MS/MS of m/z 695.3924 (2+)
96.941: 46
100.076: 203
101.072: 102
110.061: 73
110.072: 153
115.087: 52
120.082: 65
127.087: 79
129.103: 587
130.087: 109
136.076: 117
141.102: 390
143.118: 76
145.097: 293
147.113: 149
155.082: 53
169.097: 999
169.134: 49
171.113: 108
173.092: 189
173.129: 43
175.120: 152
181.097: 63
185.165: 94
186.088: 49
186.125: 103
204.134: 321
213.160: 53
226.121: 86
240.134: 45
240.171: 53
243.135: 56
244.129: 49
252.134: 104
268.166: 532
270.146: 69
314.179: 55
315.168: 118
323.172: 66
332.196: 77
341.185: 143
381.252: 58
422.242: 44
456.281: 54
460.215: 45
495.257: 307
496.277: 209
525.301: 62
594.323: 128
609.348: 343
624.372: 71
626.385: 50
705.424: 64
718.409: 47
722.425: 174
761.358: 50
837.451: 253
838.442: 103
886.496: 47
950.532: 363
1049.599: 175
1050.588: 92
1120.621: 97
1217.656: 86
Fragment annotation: imm. Q 101.072 | y1-H2O 129.103 | y1-NH3 130.087 | imm. Y 136.076 | PA-CO internal 141.102 | AV-CO internal 143.118 | a2 145.097 | y1 147.113 | b2-H2O 155.082 | PA internal 169.097 | AV internal 171.113 | b2 173.092 | VL-CO internal 185.165 | QG internal 186.088 | y2-H2O 186.125 | y2 204.134 | VL internal 213.160 | DK internal 244.129 | b3-H2O 252.134 | PAV internal 268.166 | b3 270.146 | y3-NH3 315.168 | b4-H2O 323.172 | y3 332.196 | b4 341.185 | PAVL internal 381.252 | b5-H2O 422.242 | VLDK internal 456.281 | y4 495.257 | PAVLD internal 496.277 | y9^2 525.301 | y5 594.323 | y11^2 609.348 | PAVLDK internal 624.372 | y6 722.425 | y7 837.451 | y8 950.532 | y9 1049.599 | y10 1120.621
Possible peptides:
- ATPAVLDKVYQGK	99%
Mods: none
Elemental formula: C63H104N16O19
Mass error: +2.8 ppm
Bond coverage: 11 of 12
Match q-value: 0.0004
Organism: Nitrospira moscoviensis
Measured neutral mass: 1388.770 Da

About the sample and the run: The sample comes from Nitrospira moscoviensis. Recorded for this sample: strain: M-1; genome: NZ_CP011801.1; material: cells; medium: NOB mineral salts medium with nitrite; setting: membrane bioreactor, steady state; extract: membrane protein fraction (DDM solubilised). The proteins had been digested by trypsin. Acquisition instrument: Q Exactive.